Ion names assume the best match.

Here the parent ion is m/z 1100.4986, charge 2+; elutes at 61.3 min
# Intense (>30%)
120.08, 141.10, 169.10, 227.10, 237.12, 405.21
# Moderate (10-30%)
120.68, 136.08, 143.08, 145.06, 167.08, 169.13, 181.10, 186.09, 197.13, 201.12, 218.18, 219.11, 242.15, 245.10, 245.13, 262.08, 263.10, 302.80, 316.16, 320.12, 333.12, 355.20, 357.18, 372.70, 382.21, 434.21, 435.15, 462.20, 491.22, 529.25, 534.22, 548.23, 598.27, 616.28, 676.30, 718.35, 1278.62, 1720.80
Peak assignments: 120.08 is F immonium | 405.21 is y4 | 237.12 is y2 | 435.15 is int DGFD | 529.25 is int PVANM[Oxidation] | 316.16 is int PAF | 143.08 is b2 | 676.30 is b7 | 382.21 is int PVAN | 242.15 is b3 | 355.20 is int SPVA | 357.18 is b4 | 219.11 is y2-18 | 320.12 is int DGF
Top candidate: AAVDGFDLDFESPVANM[Oxidation]PAFA, probability 80% or another sequence or form, probability 20%

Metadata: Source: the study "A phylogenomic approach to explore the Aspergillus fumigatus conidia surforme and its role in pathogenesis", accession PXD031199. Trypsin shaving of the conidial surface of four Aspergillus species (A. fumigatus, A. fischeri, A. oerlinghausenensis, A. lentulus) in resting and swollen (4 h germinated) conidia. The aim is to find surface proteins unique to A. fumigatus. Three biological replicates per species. The sample: material: conidial surface peptides (trypsin shaving); medium: potato dextrose agar. The protein sample was treated with trypsin for digestion. The instrument was Q Exactive HF.